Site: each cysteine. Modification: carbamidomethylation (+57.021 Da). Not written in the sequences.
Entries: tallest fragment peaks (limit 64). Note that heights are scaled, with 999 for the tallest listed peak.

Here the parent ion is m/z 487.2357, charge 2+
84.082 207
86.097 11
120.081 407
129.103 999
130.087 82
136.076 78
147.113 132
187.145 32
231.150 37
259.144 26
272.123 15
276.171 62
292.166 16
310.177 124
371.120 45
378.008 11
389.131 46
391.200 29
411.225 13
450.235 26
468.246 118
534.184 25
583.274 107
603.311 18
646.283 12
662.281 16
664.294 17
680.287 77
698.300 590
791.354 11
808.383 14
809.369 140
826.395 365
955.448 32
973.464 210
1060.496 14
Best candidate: [Carbamyl]-IASSDFYK
ID confidence: 0.30
Competing matches: another sequence or form - 0.70
Neutral mass: 972.457 Da
Fragment annotation:
84.082 207 imm K-NH3
86.097 11 imm L/I
120.081 407 imm F
129.103 999 a1
130.087 82 y1-NH3
136.076 78 imm Y
147.113 132 y1
187.145 32 unassigned
231.150 37 unassigned
259.144 26 unassigned
272.123 15 unassigned
276.171 62 unassigned
292.166 16 y2-H2O
310.177 124 y2
371.120 45 unassigned
378.008 11 unassigned
389.131 46 unassigned
391.200 29 unassigned
411.225 13 unassigned
450.235 26 unassigned
468.246 118 unassigned
534.184 25 unassigned
583.274 107 unassigned
603.311 18 unassigned
646.283 12 b6-H2O
662.281 16 unassigned
664.294 17 b6
680.287 77 unassigned
698.300 590 unassigned
791.354 11 unassigned
808.383 14 unassigned
809.369 140 unassigned
826.395 365 unassigned
955.448 32 unassigned
973.464 210 p
1060.496 14 unassigned

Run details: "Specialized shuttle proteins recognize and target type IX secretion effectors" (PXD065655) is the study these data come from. The sample analysed here came from Flavobacterium johnsoniae. The sample: strain: CJ1827 (streptomycin-resistant derivative of ATCC 17061); material: cell lysate; medium: Casitone Yeast Extract (CYE); extract: anti-GFP co-immunoprecipitation after DSSO cross-linking. Protein cleavage by trypsin. Tandem mass spectra were obtained on Q Exactive Plus. Where isotope peaks gave a fragment's charge, it was converted to its singly charged m/z.